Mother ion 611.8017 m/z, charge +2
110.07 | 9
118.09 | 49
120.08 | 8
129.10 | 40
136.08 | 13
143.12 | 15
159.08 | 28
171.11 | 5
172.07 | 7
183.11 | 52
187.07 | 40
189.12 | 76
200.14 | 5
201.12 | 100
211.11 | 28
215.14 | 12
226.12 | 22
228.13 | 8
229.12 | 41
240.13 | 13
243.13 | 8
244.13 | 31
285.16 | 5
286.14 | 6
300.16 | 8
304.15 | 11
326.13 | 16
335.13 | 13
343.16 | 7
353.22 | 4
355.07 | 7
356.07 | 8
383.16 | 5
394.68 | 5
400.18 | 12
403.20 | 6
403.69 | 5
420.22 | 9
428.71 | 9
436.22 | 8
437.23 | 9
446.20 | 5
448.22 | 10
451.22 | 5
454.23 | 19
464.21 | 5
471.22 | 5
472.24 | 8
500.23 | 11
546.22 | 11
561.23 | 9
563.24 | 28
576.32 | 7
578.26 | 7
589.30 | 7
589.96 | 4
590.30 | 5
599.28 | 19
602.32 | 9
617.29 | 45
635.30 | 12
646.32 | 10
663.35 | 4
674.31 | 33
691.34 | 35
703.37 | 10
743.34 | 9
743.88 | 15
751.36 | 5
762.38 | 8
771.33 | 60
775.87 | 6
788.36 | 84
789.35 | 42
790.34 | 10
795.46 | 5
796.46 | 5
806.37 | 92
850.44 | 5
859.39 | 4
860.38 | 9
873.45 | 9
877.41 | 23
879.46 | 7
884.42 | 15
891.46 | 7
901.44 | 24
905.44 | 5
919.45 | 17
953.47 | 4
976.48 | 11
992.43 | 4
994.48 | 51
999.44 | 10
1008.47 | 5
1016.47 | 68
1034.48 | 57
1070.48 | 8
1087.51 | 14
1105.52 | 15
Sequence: EVDKYGNIDAV, probability 99%
Modifications: none; Calculated mass: 1221.5877 Da; Bond coverage: 8 of 10; Protein match: Glycine dehydrogenase (decarboxylating), mitochondrial (GLDC, P23378); Protein positions: 669-679; Order not shown by the fragments: E1-V2, G6-N7
Labelled peaks:
* 118.09 = y1
* 136.08 = Imm-Y
* 159.08 = internal DA-CO
* 171.11 = y2-H2O
* 172.07 = internal GN
* 187.07 = internal DA
* 189.12 = y2
* 200.14 = internal NI-CO
* 201.12 = a2
* 211.11 = b2-H2O
* 228.13 = internal NI
* 229.12 = b2
* 244.13 = internal DK
* 285.16 = internal GNI
* 286.14 = y3-H2O
* 300.16 = internal IDA
* 304.15 = y3
* 326.13 = b3-H2O
* 335.13 = internal YGN
* 343.16 = internal NID
* 394.68 = b7-H2O^2+
* 400.18 = internal GNID
* 403.69 = b7^2+
* 448.22 = internal YGNI
* 451.22 = b8-H2O^2+
* 454.23 = b4-H2O
* 464.21 = internal DKYG
* 472.24 = b4
* 617.29 = b5-H2O
* 635.30 = b5
* 674.31 = b6-H2O
* 751.36 = y7
* 788.36 = b7-H2O
* 806.37 = b7
* 879.46 = y8
* 891.46 = a8
* 901.44 = b8-H2O
* 919.45 = b8
* 976.48 = y9-H2O
* 994.48 = y9
* 1016.47 = b9-H2O
* 1034.48 = b9
* 1087.51 = b10-H2O
* 1105.52 = b10

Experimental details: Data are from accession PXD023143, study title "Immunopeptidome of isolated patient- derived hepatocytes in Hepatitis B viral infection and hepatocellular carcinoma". The sample under study is from Homo sapiens. The sample: extract: HLA-I bound peptides (immunoprecipitation). Measurement was carried out with no protease digestion. Instrument used: Orbitrap Fusion Lumos. Fragmentation used: HCD.